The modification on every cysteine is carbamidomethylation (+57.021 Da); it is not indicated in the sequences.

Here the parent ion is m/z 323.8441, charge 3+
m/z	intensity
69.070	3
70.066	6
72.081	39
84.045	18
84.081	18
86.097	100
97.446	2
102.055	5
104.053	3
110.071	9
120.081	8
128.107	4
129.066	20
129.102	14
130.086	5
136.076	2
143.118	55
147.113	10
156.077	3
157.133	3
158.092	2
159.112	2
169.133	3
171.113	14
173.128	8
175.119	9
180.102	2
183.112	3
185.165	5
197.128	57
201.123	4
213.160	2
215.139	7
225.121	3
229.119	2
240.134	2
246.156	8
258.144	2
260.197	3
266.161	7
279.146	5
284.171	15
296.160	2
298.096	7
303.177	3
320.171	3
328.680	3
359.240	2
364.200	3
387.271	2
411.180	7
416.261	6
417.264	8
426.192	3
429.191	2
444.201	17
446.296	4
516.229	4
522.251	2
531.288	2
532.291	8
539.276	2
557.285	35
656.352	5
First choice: EIAVLCHK, probability 99%
Modifications: only the fixed ones
Calculated mass: 968.5113 Da
Precursor error: -0.9 ppm
Matched intensity: 67%
Bond coverage: 6 of 7
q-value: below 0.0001
Stretches of unproven order: E1-I2
Ions assigned: y1 +K 147.113, y2 +H 284.171, y3 +C 444.201, y4 +L 557.285, y4^2 279.146, y5 +V 656.352, y5^2 328.680, y6^2 +A 364.200, y1-18 129.102, y1-17 130.086, y2-18 266.161, y3-18 426.192, y4-18 539.276, y5-17^2 320.171, b2-18 225.121, b3-18 296.160, a1 102.055, a2 215.139, internal-AV-28 143.118, internal-AV 171.113, internal-VL-28 185.165, internal-VL 213.160, internal-CH 298.096, internal-LCH 411.180, V immonium 72.081, E-18 immonium 84.045, K-17 immonium 84.081, L/I immonium 86.097, H immonium 110.071

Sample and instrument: Sample species: Mus musculus. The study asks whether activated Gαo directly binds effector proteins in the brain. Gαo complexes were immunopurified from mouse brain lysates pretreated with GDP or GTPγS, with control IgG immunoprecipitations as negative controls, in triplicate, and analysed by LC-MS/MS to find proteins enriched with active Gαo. Recorded for this sample: material: whole brain lysate immunoprecipitate; treatment: anti-Gαo IP, GTPγS; dose: 100 µM nucleotide; extract: gel plug in-gel tryptic digest. Proteins were cut into peptides with trypsin. Note that the data were acquired on Q Exactive Plus with HCD fragmentation.